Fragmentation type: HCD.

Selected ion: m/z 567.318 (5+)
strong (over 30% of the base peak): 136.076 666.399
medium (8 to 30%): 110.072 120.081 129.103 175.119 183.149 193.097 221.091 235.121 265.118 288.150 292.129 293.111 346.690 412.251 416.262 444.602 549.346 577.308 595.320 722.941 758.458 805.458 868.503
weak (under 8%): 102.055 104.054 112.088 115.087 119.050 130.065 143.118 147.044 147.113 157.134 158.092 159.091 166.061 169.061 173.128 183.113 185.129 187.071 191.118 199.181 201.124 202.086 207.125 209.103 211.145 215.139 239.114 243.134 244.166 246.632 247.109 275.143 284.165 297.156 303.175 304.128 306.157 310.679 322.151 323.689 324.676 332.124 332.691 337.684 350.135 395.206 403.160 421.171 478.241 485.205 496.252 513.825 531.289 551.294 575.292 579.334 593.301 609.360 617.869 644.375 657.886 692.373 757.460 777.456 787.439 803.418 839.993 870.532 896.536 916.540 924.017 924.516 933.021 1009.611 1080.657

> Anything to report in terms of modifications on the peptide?
Modifications to report: none.

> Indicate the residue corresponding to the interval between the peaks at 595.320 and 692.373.
That is a gap of 97.053, so it matches proline (P) (residue mass 97.053).

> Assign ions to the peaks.
175.119 → y1 +R
303.175 → y3 +AG
416.262 → y4 +L
531.289 → y5 +D
644.375 → y6 +L
513.825 → y9^2 +ILR
549.346 → y10^2 +A
617.869 → y11^2 +H
412.251 → y11^3
666.399 → y12^2 +P
444.602 → y12^3
722.941 → y13^2 +L
758.458 → y14^2 +A
839.993 → y15^2 +Y
868.503 → y16^2 +G
579.334 → y16^3
933.021 → y17^2 +E
395.206 → b4
496.252 → b5 +T
595.320 → b6 +V
692.373 → b7 +P
346.690 → b7^2
805.458 → b8 +I
158.092 → y1-17
896.536 → y8-17
1009.611 → y9-17
1080.657 → y10-17
609.360 → y11-17^2
657.886 → y12-17^2
924.017 → y17-18^2
924.516 → y17-17^2
478.241 → b5-18
577.308 → b6-18
337.684 → b7-18^2
787.439 → b8-18
129.103 → a2
157.134 → int. AL-28
169.061 → int. EG-18
173.128 → int. VT-28
183.113 → int. VT-18
183.149 → int. PI-28
185.129 → int. AL
187.071 → int. EG
193.097 → int. GY-28
201.124 → int. VT
207.125 → int. PH-28
209.103 → int. HA
211.145 → int. PI
221.091 → int. GY
235.121 → int. PH
239.114 → int. TH
265.118 → int. YE-28
292.129 → int. GYA
293.111 → int. YE
306.157 → int. PHA
332.124 → int. YEG-18
350.135 → int. YEG
421.171 → int. EGYA
102.055 → imm E
110.072 → imm H
112.088 → imm R-17
136.076 → imm Y

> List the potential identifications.
1. GVTHTVPIYEGYALPHAILRLDLAGR (0.99)

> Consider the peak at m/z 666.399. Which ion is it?
The signal at m/z 666.399 is annotated y12^2: the last 12 residues (PHAILRLDLAGR), charge 2+.

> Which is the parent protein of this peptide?
Actin, cytoplasmic 2 (ACTG1, P63261), residues 158 to 183; the same sequence is also encoded elsewhere (other genes: 1).